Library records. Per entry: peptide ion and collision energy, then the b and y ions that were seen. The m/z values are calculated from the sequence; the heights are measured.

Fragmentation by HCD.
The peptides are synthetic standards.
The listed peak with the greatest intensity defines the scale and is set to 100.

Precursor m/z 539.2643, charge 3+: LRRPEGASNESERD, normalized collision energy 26
213.65 ... 11 b3++
290.15 ... 25 y2
326.70 ... 60 b5++
375.16 ... 13 y6++
390.73 ... 11 b7++
434.24 ... 11 b8++
506.22 ... 57 y4
555.79 ... 82 b10++
595.75 ... 18 y11++
599.30 ... 15 b11++
635.26 ... 18 y5
663.82 ... 100 b12++
673.80 ... 18 y12++
749.31 ... 16 y6
964.40 ... 22 y9
1190.49 ... 11 y11

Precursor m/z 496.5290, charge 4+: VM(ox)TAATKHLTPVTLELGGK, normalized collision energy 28
147.11 ... 24 y1
187.62 ... 6 y4++
204.13 ... 12 y2
247.11 ... 18 b2
261.16 ... 58 y3
308.69 ... 14 y6++
348.16 ... 7 b3
357.53 ... 8 b10+++
359.21 ... 15 y7++
374.24 ... 59 y4
389.88 ... 56 b11+++
422.90 ... 13 b12+++
428.72 ... 4 b8++
456.58 ... 16 b13+++
457.27 ... 35 y9++
503.28 ... 100 y5
535.79 ... 48 b10++
584.31 ... 16 b11++
616.37 ... 54 y6
633.85 ... 33 b12++
684.37 ... 42 b13++
717.41 ... 98 y7
740.91 ... 13 b14++
805.43 ... 9 b15++
1070.57 ... 5 b10

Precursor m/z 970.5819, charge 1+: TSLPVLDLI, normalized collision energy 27
245.19 ... 7 y2
399.22 ... 15 b4
473.30 ... 16 y4
498.29 ... 30 b5
611.38 ... 17 b6
669.42 ... 100 y6
726.40 ... 37 b7
782.50 ... 10 y7
839.49 ... 37 b8

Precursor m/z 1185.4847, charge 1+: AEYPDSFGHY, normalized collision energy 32
201.09 ... 8 b2
319.14 ... 71 y2
364.15 ... 7 b3
376.16 ... 60 y3
523.23 ... 28 y4
610.26 ... 51 y5
663.26 ... 5 b6
725.29 ... 7 y6
810.33 ... 6 b7
822.34 ... 100 y7
867.35 ... 7 b8
985.41 ... 40 y8
1004.41 ... 26 b9
1114.45 ... 3 y9

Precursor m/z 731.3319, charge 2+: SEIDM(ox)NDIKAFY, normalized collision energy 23
182.08 ... 37 y1
217.08 ... 53 b2
329.15 ... 47 y2
330.17 ... 18 b3
400.19 ... 10 y3
445.19 ... 9 b4
509.24 ... 3 y8++
528.28 ... 41 y4
531.74 ... 12 b9++
566.75 ... 6 y9++
567.26 ... 100 b10++
592.23 ... 7 b5
623.29 ... 46 y10++
640.79 ... 47 b11++
641.37 ... 5 y5
687.82 ... 2 y11++
706.27 ... 5 b6
756.39 ... 9 y6
821.30 ... 15 b7
870.44 ... 16 y7
934.38 ... 27 b8
1017.47 ... 16 y8
1062.48 ... 14 b9
1132.50 ... 48 y9
1133.51 ... 94 b10
1245.58 ... 16 y10
1280.58 ... 26 b11

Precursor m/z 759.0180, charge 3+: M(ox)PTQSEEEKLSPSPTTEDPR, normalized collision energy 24
175.12 ... 2 y1
245.10 ... 5 b2
272.17 ... 100 y2
346.14 ... 2 b3
408.20 ... 5 y7++
474.20 ... 2 b4
500.24 ... 8 y9++
543.76 ... 2 y10++
561.23 ... 1 b5
595.27 ... 4 b10++
638.79 ... 11 b11++
690.28 ... 1 b6
730.83 ... 2 b13++
793.39 ... 1 y14++
815.39 ... 5 y7
819.32 ... 1 b7
829.88 ... 2 b15++
857.91 ... 2 y15++
901.43 ... 5 y16++
902.42 ... 4 y8
944.93 ... 1 b17++
948.36 ... 3 b8
965.46 ... 4 y17++
999.47 ... 15 y9
1002.44 ... 73 b18++
1015.98 ... 4 y18++
1064.51 ... 1 y19++
1086.51 ... 4 y10
1189.54 ... 2 b10
1199.59 ... 3 y11
1276.57 ... 5 b11
1460.66 ... 2 b13

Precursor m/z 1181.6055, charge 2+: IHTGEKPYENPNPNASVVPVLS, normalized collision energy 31
110.07 ... 4 immonium H
219.13 ... 21 y2
251.15 ... 40 b2
318.20 ... 3 y3
415.26 ... 100 y4
514.32 ... 22 y5
538.26 ... 12 b5
666.36 ... 16 b6
690.83 ... 7 b12++
739.36 ... 5 b13++
796.38 ... 4 b14++
831.90 ... 12 b15++
875.41 ... 13 b16++
924.95 ... 11 b17++
926.47 ... 8 b8
974.48 ... 15 b18++
982.56 ... 3 y10
1055.52 ... 14 b9
1056.53 ... 14 y20++
1072.54 ... 3 b20++
1169.56 ... 24 b10
1266.61 ... 5 b11
1380.65 ... 26 b12
1662.79 ... 3 b15
1848.89 ... 4 b17
1947.96 ... 9 b18

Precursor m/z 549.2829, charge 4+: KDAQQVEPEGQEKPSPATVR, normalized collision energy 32
175.12 ... 4 y1
222.12 ... 2 b4++
244.13 ... 1 b2
272.17 ... 3 y5++
274.19 ... 1 y2
286.15 ... 11 b5++
315.17 ... 2 b3
335.68 ... 4 b6++
364.21 ... 4 y7++
375.24 ... 2 y3
400.20 ... 1 b7++
428.26 ... 2 y8++
443.22 ... 10 b4
446.27 ... 2 y4
448.73 ... 1 b8++
465.91 ... 30 y13+++
492.78 ... 1 y9++
543.32 ... 9 y5
556.81 ... 1 y10++
571.28 ... 32 b5
585.32 ... 22 y11++
627.32 ... 1 y17+++
630.36 ... 3 y6
649.84 ... 12 y12++
670.35 ... 21 b6
698.36 ... 100 y13++
727.41 ... 37 y7
762.89 ... 7 y14++
799.39 ... 10 b7
812.42 ... 2 y15++
855.50 ... 5 y8
984.55 ... 4 y9
1169.63 ... 1 y11

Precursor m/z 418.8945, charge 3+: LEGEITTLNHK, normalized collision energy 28
147.11 ... 50 y1
243.13 ... 46 b2
284.17 ... 24 y2
300.16 ... 18 b3
306.68 ... 7 y5++
357.20 ... 17 y6++
398.21 ... 36 y3
413.74 ... 29 y7++
429.20 ... 25 b4
478.26 ... 6 y8++
506.77 ... 53 y9++
511.30 ... 36 y4
542.28 ... 4 b5
571.30 ... 25 y10++
612.35 ... 76 y5
713.39 ... 100 y6
826.48 ... 26 y7